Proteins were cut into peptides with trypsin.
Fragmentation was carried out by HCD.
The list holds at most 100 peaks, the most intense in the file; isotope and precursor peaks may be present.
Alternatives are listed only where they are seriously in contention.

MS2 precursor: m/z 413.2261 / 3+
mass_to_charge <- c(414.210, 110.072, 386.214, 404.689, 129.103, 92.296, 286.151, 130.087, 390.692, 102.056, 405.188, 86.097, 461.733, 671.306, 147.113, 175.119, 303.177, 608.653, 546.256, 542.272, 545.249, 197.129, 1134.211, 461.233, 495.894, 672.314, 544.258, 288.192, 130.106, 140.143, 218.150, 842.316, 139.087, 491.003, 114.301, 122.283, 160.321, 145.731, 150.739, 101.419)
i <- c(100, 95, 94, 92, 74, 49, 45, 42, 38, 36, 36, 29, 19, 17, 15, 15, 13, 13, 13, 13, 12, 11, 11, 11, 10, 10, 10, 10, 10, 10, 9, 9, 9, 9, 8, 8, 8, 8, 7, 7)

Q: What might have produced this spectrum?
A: ERAGQEHLVAK
Assignment confidence: 0.99

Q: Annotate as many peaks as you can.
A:
- 86.097: imm. L/I
- 102.056: a_1+
- 110.072: imm. H
- 129.103: y_1-H2O+
- 130.087: y_1-NH3+
- 130.106: y_1-H2O+ iso1
- 147.113: y_1+
- 218.150: y_2+
- 286.151: b_2+
- 404.689: b_7++
- 405.188: b_7++ iso1
- 461.233: b_8++
- 542.272: b_5+
- 671.306: b_6+
- 672.314: b_6+ iso1

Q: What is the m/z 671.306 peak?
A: The identity of the m/z 671.306 peak is b_6+: the first 6 residues (ERAGQE), charge 1+.

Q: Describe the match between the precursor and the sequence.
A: m/z (calc) = 413.2264; error = -0.8 ppm.